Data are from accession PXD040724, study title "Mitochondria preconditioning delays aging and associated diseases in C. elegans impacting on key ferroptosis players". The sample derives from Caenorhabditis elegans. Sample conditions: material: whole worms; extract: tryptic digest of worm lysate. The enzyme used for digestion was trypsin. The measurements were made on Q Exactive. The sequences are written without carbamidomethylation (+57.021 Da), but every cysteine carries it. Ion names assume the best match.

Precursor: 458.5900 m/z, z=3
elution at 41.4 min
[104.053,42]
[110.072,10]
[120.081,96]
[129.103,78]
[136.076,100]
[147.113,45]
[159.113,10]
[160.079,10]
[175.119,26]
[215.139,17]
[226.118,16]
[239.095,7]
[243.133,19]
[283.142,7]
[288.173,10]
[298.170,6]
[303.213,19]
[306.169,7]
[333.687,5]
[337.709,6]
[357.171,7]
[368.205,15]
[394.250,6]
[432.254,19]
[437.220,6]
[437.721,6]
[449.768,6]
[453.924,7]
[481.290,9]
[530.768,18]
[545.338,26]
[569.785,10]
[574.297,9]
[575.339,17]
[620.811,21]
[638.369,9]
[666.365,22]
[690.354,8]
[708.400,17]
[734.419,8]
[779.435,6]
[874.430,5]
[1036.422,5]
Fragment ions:
175.119,y1
303.213,y2
432.254,y3
545.338,y4
708.400,y5
779.435,y6
368.205,b3
481.290,b4
298.170,b5++
666.365,b6
333.687,b6++
638.369,a6
136.076,imm Y
Hits:
1. RPNLNAYLEKR	0.90
PTMs: none | Calculated monoisotopic mass: 1372.7575 Da | Share of listed intensity explained: 35% | Backbone bonds with an ion: 8 of 10 | Source protein: Glutathione S-transferase P 10 (gst-10, Q9N4X8) | Protein's organism: Caenorhabditis elegans | Measured neutral mass: 1372.748 Da